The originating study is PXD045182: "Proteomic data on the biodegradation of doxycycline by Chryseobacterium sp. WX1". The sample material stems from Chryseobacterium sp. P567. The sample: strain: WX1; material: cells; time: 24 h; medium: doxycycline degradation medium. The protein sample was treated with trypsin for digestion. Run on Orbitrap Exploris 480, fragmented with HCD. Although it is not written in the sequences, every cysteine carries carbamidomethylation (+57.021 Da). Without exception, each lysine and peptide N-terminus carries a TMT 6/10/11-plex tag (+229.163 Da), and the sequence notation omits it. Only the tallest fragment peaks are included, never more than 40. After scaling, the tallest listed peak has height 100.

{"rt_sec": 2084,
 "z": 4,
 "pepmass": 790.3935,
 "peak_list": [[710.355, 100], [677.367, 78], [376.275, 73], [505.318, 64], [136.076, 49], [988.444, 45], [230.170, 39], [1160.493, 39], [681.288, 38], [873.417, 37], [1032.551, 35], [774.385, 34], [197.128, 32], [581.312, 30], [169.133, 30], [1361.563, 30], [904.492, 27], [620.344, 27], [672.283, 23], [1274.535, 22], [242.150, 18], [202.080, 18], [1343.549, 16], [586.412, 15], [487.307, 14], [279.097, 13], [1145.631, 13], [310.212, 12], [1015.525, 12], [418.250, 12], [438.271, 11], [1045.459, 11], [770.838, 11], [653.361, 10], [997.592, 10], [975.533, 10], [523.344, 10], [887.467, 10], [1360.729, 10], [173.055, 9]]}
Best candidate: STYEYDGDNSPVIQGSALGALNGDEK
ID confidence: 99%
Alternative assignments: nothing close
Formula: C130[13C]8H214N32[15N]2O50
Calculated monoisotopic mass: 3157.5457 Da
Mass error: -0.3 ppm
Matched intensity: 89%
Bond coverage: 18 of 25
From protein: Elongation factor Tu (tuf, A0A0N0ZV85)
Position in protein: 159-184
Fragment assignments: imm(Y) (136.076) | int(PV-CO) (169.133) | int(DG) (173.055) | int(PV) (197.128) | int(NS) (202.080) | cleaved tag (230.170) | int(IQ) (242.150) | int(YD) (279.097) | int(PVI) (310.212) | y1 (376.275) | b2 (418.250) | int(PVIQ) (438.271) | y2-H2O (487.307) | y2 (505.318) | b3 (581.312) | y3 (620.344) | y4 (677.367) | b4 (710.355) | y5-NH3 (774.385) | b5 (873.417) | y6-NH3 (887.467) | y6 (904.492) | y7 (975.533) | b6 (988.444) | y8-NH3 (1015.525) | y8 (1032.551) | b7 (1045.459) | y9 (1145.631) | b8 (1160.493) | b9 (1274.535) | b10-H2O (1343.549) | y12 (1360.729) | b10 (1361.563)